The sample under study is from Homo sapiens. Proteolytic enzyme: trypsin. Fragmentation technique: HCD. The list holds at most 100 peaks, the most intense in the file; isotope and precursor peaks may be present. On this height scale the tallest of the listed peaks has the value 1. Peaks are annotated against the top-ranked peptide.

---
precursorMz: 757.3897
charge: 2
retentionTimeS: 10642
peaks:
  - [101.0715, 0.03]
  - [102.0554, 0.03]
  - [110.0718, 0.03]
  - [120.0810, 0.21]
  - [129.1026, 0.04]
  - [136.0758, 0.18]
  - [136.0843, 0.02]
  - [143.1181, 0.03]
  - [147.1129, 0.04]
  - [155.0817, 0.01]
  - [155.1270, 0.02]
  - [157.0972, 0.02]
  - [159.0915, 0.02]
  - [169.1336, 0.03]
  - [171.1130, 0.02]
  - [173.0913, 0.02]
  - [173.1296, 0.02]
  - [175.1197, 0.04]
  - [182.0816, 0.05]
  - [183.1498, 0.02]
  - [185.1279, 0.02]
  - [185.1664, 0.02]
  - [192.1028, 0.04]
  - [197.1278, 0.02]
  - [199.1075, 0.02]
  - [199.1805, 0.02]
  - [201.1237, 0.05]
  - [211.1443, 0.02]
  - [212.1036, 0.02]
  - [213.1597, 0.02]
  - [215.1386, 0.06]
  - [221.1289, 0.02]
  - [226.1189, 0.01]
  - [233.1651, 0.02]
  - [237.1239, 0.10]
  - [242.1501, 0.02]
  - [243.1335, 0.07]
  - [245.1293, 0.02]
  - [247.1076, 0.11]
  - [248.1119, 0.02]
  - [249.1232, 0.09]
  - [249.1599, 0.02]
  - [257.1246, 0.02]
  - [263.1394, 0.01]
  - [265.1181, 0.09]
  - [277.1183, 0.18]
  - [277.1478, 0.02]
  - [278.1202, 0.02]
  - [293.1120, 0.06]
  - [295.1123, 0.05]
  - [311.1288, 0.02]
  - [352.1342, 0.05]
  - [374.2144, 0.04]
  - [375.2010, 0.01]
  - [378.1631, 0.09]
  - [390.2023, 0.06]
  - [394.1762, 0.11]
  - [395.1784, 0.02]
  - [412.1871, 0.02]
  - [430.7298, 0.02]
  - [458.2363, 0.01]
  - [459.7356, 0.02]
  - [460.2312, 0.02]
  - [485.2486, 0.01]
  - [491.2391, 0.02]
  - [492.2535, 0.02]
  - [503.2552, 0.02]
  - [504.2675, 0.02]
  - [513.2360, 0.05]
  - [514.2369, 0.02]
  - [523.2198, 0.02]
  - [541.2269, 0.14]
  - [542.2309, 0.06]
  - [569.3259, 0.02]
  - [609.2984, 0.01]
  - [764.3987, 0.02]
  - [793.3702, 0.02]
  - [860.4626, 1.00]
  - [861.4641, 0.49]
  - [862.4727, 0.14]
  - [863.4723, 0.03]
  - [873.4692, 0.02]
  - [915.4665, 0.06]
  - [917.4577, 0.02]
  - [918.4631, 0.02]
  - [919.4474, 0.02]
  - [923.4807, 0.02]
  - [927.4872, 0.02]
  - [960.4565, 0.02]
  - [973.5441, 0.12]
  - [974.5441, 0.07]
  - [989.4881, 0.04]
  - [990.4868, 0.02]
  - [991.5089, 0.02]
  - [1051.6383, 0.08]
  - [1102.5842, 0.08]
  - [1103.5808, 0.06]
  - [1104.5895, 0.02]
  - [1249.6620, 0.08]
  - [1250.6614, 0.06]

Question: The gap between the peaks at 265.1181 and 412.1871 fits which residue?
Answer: Peak-to-peak difference 147.0690; matches phenylalanine (F), residue mass 147.0684.

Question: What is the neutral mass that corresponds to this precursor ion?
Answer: 1512.765 Da, from (m/z − 1.00728) × 2.

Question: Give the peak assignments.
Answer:
y1 +R: 175.1197
y3 +AQ: 374.2144
y4 +E: 503.2552
y7 +PFL: 860.4626
y7^2: 430.7298
y8 +I: 973.5441
y9 +E: 1102.5842
y10 +F: 1249.6620
b2 +YT: 265.1181
b3 +F: 412.1871
b4 +E: 541.2269
y4-H2O: 485.2486
b2-H2O: 247.1076
b3-H2O: 394.1762
b4-H2O: 523.2198
a2: 237.1239
a4: 513.2360
int. IP-CO: 183.1498
int. IP: 211.1443
int. EI-CO: 215.1386
int. TF-CO: 221.1289
int. EI: 243.1335
int. PF: 245.1293
int. TF: 249.1232
int. FE: 277.1183
int. TFE: 378.1631
int. FEI: 390.2023
Imm-Q: 101.0715
Imm-E: 102.0554
Imm-F: 120.0810
Imm-Y: 136.0758
b2-H2O+i: 248.1119
int. FE+i: 278.1202
b3-H2O+i: 395.1784
a4+i: 514.2369
b4+i: 542.2309
y7+i: 861.4641
y7+2i: 862.4727
y7+3i: 863.4723
y8+i: 974.5441
y9+i: 1103.5808
y9+2i: 1104.5895
y10+i: 1250.6614

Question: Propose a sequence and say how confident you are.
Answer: YTFEIPFLEAQR, probability 0.99

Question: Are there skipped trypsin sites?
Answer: None.

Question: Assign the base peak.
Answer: m/z 860.4626, ion y7, the last 7 residues (PFLEAQR), charge 1+.

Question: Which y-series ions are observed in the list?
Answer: y1, y3, y4, y7, y8, y9 and y10.